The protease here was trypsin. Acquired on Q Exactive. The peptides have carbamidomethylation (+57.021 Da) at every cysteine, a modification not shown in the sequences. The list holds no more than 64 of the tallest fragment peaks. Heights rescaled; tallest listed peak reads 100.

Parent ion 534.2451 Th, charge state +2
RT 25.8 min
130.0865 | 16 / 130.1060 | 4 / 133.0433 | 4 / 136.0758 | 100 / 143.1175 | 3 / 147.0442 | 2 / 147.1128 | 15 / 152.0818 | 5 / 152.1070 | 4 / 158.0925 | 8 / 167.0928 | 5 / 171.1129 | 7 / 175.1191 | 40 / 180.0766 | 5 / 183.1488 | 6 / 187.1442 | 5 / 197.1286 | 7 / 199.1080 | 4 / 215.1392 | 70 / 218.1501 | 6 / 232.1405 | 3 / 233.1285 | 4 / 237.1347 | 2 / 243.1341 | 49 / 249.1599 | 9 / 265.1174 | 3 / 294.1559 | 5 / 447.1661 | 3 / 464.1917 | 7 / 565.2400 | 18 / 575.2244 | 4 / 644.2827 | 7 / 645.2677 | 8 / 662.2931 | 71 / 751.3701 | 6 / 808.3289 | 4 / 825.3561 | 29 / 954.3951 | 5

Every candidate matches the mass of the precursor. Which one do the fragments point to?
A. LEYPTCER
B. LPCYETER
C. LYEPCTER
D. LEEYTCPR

The answer is A. Matched b and y fragment ions: 7 for A, 2 for B, 4 for C and 4 for D.

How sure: confident
Explained peaks:
* 133.0433 = imm. C(cam)
* 136.0758 = imm. Y
* 158.0925 = y1-NH3
* 171.1129 = internal-PT-CO
* 175.1191 = y1
* 199.1080 = internal-PT
* 215.1392 = a2
* 243.1341 = b2
* 447.1661 = y3-NH3
* 464.1917 = y3
* 565.2400 = y4
* 644.2827 = y5-H2O
* 645.2677 = y5-NH3
* 662.2931 = y5
* 808.3289 = y6-NH3
* 825.3561 = y6
* 954.3951 = y7